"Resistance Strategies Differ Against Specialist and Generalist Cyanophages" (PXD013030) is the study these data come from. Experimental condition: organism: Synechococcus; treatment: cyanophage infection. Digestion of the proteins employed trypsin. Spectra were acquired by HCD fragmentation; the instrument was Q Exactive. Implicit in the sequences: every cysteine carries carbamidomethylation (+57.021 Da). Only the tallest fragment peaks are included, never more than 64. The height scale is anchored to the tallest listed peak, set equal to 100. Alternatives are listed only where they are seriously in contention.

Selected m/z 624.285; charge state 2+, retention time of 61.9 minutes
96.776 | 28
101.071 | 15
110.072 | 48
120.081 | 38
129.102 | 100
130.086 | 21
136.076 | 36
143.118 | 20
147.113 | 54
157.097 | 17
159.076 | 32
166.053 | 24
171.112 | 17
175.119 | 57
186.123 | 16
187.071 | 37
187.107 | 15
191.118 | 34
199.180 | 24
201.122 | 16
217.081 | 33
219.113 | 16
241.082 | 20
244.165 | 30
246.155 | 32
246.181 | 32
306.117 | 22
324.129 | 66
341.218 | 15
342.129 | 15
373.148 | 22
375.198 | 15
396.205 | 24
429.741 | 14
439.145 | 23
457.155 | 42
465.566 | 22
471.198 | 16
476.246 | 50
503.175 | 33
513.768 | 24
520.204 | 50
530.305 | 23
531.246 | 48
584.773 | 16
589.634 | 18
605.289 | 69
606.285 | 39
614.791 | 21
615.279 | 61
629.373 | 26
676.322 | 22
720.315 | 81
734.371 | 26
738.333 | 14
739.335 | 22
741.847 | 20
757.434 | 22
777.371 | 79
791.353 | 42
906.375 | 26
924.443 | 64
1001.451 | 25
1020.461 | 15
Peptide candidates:
- ADHFTAEEATR [99%]
Measured neutral mass: 1246.555 Da
Peak labels: 110.07 [imm H] | 120.08 [imm F] | 159.08 [a2] | 175.12 [y1] | 187.07 [b2] | 306.12 [b3-H2O] | 324.13 [b3] | 471.20 [b4] | 476.25 [y4] | 605.29 [y5] | 615.28 [precursor-H2O^2+] | 676.32 [y6] | 777.37 [y7] | 924.44 [y8]